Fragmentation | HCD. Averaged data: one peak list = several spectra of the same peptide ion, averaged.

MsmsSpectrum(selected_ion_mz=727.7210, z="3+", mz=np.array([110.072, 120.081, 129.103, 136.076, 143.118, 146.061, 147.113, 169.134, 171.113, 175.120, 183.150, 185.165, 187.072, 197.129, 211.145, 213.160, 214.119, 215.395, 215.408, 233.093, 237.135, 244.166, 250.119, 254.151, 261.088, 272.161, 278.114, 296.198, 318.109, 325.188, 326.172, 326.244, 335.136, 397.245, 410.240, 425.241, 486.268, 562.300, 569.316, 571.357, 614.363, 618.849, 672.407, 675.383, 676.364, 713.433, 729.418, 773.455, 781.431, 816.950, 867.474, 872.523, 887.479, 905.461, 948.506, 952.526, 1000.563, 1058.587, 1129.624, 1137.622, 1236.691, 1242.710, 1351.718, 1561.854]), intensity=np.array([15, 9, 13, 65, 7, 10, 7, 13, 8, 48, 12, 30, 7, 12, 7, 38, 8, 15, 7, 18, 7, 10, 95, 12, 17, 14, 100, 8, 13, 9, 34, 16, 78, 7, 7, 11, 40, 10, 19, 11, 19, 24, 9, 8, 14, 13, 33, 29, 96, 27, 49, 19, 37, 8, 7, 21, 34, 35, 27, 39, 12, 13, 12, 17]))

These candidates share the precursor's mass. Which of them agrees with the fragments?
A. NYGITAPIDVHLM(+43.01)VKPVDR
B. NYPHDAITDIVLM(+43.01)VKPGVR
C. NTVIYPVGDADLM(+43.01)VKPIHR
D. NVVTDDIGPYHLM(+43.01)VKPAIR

It is A, NYGITAPIDVHLM(+43.01)VKPVDR. Counting the matched b and y ions gives 19 for A, 3 for B, 1 for C and 2 for D.

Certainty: very high
Ion assignments: immonium H 110.072, immonium Y 136.076, GI-CO internal 143.118, PV-CO internal 169.134, GI internal 171.113, y1 175.120, PI-CO internal 183.150, PV internal 197.129, PI internal 211.145, VH internal 237.135, a2 250.119, GIT-H2O internal 254.151, b2-NH3 261.088, GIT internal 272.161, b2 278.114, b3-NH3 318.109, PID internal 326.172, b3 335.136, PIDV internal 425.241, y4 486.268, PIDVH internal 562.300, y9^2 569.316, y5 614.363, y10^2 618.849, PIDVHL internal 675.383, y11^2 676.364, y6 713.433, y13^2 781.431, y14^2 816.950, y15^2 867.474, y7 887.479, y17^2 952.526, y8 1000.563, y9 1137.622, y10 1236.691, y11 1351.718, y13 1561.854